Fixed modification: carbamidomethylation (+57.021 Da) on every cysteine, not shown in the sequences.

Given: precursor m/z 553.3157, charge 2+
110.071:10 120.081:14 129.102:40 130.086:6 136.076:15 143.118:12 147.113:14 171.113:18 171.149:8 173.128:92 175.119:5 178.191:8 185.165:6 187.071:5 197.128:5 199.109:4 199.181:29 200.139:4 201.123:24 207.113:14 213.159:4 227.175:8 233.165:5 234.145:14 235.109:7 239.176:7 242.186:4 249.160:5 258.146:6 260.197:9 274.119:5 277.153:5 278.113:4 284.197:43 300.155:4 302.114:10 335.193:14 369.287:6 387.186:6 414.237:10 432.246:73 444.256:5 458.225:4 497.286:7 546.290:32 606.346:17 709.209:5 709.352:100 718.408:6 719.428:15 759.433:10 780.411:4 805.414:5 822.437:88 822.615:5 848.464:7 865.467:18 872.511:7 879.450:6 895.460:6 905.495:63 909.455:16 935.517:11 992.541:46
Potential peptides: {"LGIIYNPTSK": 0.99}
Mods: none
Formula: C51H84N12O15
Mass error: -1.0 ppm
Bonds covered: 9 of 9
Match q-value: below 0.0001
Precursor neutral mass: 1104.617 Da
Order not fixed by the main ion series: none
Assigned peaks: 129.102: y1-18, 130.086: y1-17, 136.076: immonium Y, 143.118: a2, 147.113: y1, 171.113: b2, 199.109: internal PT, 199.181: internal II-28, 227.175: internal II, 234.145: y2, 249.160: internal IY-28, 277.153: internal IY, 278.113: internal YN, 284.197: b3, 335.193: y3, 414.237: y4-18, 432.246: y4, 546.290: y5, 709.352: y6, 805.414: y7-17, 822.437: y7, 935.517: y8, 992.541: y9
Likely interfering peptide: SLGEISALTSK (2+), giving 201.123: b2, 258.146: b3, 387.186: b4, 606.346: y6, 719.428: y7, 905.495: y9

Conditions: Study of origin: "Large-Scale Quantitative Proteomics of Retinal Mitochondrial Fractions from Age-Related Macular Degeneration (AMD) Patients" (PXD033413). Derived from Homo sapiens. Sample details: material: retinal pigment epithelium, organelle-enriched fraction; clinical group: no AMD (Minnesota Grading System stage 1). The proteins underwent trypsin digestion. The spectra were recorded on Orbitrap Fusion Lumos.